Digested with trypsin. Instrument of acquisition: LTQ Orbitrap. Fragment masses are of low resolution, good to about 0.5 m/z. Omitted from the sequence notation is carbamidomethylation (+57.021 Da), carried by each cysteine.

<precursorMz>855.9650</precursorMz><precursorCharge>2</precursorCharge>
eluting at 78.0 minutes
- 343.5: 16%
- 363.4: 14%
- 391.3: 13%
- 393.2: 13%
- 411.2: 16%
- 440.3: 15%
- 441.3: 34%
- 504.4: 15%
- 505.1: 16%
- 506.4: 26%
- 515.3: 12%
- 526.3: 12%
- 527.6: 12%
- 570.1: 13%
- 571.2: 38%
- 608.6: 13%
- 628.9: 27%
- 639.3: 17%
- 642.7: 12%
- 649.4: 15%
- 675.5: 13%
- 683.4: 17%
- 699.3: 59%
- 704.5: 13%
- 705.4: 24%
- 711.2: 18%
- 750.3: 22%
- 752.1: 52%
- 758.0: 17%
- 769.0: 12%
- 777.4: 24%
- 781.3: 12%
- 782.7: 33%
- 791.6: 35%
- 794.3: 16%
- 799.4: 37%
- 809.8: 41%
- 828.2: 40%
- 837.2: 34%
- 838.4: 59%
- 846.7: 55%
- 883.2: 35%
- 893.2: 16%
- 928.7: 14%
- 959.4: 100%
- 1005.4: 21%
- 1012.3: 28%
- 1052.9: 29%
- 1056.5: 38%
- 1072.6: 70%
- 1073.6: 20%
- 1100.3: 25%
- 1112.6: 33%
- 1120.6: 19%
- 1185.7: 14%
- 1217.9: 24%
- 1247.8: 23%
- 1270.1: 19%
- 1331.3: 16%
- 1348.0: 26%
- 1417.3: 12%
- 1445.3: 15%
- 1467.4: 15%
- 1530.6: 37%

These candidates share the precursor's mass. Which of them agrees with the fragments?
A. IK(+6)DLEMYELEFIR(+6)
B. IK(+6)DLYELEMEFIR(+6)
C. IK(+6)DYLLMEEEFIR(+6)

Candidate C: IK(+6)DYLLMEEEFIR(+6). The b and y ion matches total 8 for A, 9 for B and 18 for C.

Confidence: secure, 99%
Peak identities:
y3: 441.3
b4: 526.3
y4: 570.1
b9²⁺: 571.2
b5: 639.3
y5: 699.3
b6: 752.1
y12²⁺: 799.4
y6: 828.2
p-H2O²⁺: 846.7
b7: 883.2
y7: 959.4
b8: 1012.3
y8: 1072.6
y8+i: 1073.6
y9: 1185.7
b12: 1530.6